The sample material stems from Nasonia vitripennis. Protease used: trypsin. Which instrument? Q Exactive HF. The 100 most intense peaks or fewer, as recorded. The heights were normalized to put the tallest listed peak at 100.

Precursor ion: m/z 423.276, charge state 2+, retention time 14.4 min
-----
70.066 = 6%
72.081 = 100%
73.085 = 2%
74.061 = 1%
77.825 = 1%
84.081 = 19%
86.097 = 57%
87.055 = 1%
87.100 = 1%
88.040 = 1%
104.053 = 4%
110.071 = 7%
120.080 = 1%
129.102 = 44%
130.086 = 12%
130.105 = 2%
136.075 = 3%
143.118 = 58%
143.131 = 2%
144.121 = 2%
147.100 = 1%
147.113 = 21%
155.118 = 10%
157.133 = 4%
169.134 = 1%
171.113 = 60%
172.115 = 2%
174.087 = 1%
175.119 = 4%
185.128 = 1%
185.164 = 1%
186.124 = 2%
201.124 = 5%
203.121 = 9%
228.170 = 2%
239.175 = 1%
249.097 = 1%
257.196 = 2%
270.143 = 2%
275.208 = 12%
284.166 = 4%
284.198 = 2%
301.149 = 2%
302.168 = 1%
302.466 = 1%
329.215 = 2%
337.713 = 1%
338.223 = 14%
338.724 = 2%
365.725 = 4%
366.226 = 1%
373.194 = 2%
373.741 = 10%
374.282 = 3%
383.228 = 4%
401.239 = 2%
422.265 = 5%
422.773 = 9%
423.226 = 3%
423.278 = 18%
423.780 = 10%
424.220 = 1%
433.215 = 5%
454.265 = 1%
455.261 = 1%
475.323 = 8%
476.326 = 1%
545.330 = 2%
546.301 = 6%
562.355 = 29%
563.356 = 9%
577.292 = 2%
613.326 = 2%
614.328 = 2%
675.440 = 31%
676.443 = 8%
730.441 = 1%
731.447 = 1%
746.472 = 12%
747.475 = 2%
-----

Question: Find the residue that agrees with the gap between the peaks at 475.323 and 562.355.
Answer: Peak-to-peak difference 87.032; matches serine (S), residue mass 87.032.

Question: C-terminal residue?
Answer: Lysine [K].

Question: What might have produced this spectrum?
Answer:
- VALSTVKK, 0.99

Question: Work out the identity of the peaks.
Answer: 72.081 = immonium V; 73.085 = immonium V M+1; 74.061 = immonium T; 84.081 = immonium K-NH3; 86.097 = immonium L/I; 87.100 = immonium L/I M+1; 129.102 = y1-H2O+; 130.086 = y1-NH3+; 130.105 = y1-H2O+ M+1; 143.118 = a2+; 144.121 = a2+ M+1; 147.113 = y1+; 157.133 = AL-CO internal; 171.113 = b2+; 172.115 = b2+ M+1; 185.128 = AL internal; 201.124 = LS internal; 228.170 = VK internal; 257.196 = y2-H2O+; 275.208 = y2+; 284.198 = b3+; 329.215 = y6-H2O++; 338.223 = y6++; 338.724 = y6++ M+1; 373.741 = y7++; 401.239 = LSTV internal; 423.278 = precursor++; 423.780 = precursor++ M+1; 454.265 = b5-H2O+; 475.323 = y4+; 476.326 = y4+ M+1; 545.330 = y5-NH3+; 562.355 = y5+; 563.356 = y5+ M+1; 675.440 = y6+; 676.443 = y6+ M+1; 746.472 = y7+; 747.475 = y7+ M+1

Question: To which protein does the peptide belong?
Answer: Macro domain-containing protein (100117741, A0A7M7HFR1), residues 232 to 239.

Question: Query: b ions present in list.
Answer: b2 and b3.

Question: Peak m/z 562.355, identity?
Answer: The signal at m/z 562.355 is annotated y5+: the last 5 residues (STVKK), charge 1+.

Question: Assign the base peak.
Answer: m/z 72.081 is labelled immonium V, which refers to the immonium ion of valine.